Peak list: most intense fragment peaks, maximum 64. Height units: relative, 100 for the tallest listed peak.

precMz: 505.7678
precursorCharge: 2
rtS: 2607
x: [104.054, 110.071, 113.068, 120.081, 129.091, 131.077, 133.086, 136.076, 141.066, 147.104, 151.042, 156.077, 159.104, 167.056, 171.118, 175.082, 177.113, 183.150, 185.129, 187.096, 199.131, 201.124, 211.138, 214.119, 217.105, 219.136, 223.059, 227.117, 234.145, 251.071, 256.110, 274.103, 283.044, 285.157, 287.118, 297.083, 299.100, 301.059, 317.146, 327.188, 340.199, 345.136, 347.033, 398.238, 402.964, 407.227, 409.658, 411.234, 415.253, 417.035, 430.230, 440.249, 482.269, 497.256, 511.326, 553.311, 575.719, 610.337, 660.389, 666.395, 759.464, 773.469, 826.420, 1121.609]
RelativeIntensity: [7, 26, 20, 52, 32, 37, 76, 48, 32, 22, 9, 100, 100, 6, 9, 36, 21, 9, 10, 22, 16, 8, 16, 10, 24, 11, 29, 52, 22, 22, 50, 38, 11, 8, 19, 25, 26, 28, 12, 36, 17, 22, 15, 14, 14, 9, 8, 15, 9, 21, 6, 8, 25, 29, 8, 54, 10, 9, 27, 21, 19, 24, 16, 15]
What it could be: {"GTDALAAALAH": "99%"}
PTMs: none; Precursor error: +1.8 ppm; Backbone bonds with an ion: 8 of 10; Precursor neutral mass: 1009.521 Da; Order taken from the database: G1-D3
Ions assigned: 110.071 [imm(H)], 141.066 [b2-H2O], 156.077 [y1], 214.119 [internal AAA], 227.117 [y2], 274.103 [b3], 317.146 [a4], 340.199 [y3], 345.136 [b4], 411.234 [y4], 482.269 [y5], 497.256 [p-NH3 2+], 553.311 [y6], 666.395 [y7]

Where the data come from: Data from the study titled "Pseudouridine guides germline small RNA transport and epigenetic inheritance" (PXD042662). In terms of species, the sample is from Arabidopsis thaliana. Recorded for this sample: extract: anti-GFP immunoprecipitation. For digestion, trypsin was used. Instrument = Orbitrap Exploris 480.